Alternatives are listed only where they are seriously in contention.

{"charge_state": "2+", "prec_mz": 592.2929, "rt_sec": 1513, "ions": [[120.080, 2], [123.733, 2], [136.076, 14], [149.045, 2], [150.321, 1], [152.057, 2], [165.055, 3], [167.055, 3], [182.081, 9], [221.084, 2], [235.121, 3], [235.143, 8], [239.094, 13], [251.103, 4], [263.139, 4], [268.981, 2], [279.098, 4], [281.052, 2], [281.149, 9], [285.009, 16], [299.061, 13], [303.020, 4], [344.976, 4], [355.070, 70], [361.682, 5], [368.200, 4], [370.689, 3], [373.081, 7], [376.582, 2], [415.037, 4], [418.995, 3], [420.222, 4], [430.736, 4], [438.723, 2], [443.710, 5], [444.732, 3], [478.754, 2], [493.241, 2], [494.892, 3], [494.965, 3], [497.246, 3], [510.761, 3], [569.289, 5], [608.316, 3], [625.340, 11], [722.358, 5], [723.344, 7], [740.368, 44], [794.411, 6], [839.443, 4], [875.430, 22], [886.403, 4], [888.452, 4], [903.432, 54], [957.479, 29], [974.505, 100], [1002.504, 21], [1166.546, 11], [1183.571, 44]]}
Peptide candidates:
#1 NPREKDYVY | 99%
PTMs: none
Formula: C53H78N14O17
Mass error: +3.6 ppm
Intensity explained: 58%
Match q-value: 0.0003
From protein: DNA damage-regulated autophagy modulator protein 1 (DRAM1, Q8N682)
Location: 189-197
Assigned peaks: 974.505 a8, 903.432 b7, 740.368 b6, 1183.571 precursor, 875.430 a7, 1002.504 b8, 136.076 immonium Y, 625.340 b5, 182.081 y1, 281.149 y2, 723.344 b6-NH3, 361.682 b6-H2O++, 443.710 b7-NH3++, 722.358 b6-H2O, 886.403 b7-NH3, 263.139 y2-H2O, 368.200 b3, 497.246 b4, 370.689 b6++, 608.316 b5-NH3, 493.241 b8-NH3++

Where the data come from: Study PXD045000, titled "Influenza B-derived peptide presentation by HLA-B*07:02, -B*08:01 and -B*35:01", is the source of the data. Sample: Homo sapiens. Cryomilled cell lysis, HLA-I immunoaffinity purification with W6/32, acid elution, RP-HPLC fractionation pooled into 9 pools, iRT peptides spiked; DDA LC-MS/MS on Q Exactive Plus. Conditions of this sample: strain: C1R.B*35:01; material: B-lymphoblastoid cells; genotype: transfected with HLA-B*35:01; treatment: uninfected; extract: HLA class I peptides immunopurified with W6/32 antibody; fraction: pool 1. The peptides went into the measurement without being digested by a protease.